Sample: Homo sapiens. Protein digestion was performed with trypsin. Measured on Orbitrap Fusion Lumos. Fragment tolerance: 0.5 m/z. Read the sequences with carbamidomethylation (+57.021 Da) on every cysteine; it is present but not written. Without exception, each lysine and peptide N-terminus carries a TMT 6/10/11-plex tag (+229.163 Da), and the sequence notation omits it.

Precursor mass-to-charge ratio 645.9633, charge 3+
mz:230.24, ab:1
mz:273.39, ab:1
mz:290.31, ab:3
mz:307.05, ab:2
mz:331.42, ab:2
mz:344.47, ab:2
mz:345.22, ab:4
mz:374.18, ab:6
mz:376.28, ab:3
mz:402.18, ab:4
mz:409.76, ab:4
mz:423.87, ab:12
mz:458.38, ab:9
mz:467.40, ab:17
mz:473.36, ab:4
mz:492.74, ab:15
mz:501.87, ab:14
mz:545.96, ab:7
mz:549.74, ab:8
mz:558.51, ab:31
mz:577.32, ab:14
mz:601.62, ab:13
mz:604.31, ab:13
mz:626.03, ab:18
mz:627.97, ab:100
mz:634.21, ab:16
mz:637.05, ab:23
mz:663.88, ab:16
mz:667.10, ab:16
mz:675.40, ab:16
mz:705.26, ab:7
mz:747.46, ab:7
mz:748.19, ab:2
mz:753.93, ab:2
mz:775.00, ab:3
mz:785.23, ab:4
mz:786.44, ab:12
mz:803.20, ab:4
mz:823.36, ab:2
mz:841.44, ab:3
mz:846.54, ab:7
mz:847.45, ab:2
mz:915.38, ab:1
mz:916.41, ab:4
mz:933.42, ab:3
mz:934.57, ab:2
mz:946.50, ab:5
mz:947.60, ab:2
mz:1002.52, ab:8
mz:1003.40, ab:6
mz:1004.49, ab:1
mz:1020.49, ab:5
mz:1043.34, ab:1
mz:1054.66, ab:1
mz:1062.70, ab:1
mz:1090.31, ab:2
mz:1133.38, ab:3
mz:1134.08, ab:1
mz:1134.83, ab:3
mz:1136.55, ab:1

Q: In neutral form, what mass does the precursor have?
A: 1934.868 Da. Working: subtract the proton mass 1.00728 from the m/z, then multiply by 3.

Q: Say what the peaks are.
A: 290.31 y2 +DR; 604.31 y4 +S(ph)M(ox); 675.40 y5 +A; 803.20 y6 +Q; 402.18 y6^2+; 916.41 y7 +I; 1090.31 y9 +SS; 545.96 y9^2+; 747.46 b4; 846.54 b5 +V; 423.87 b5^2+; 933.42 b6 +S; 467.40 b6^2+; 1020.49 b7 +S; 667.10 b10^2+ +IQA; 577.32 y5-H3PO4; 705.26 y6-H3PO4; 786.44 y6-NH3; 409.76 y7-H3PO4^2+; 1002.52 b7-H2O; 501.87 b7-H2O^2+; 558.51 b8-H2O^2+; 775.00 b12-H3PO4^2+; 847.45 b5 M+1; 934.57 b6 M+1

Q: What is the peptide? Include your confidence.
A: {"LQEM(ox)VSSIQAS(ph)M(ox)DR": 0.99}

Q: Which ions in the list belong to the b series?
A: b4, b5, b6, b7 and b10.

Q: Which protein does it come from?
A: Deubiquitinating protein VCPIP1 (VCPIP1, Q96JH7), residues 1109 to 1122.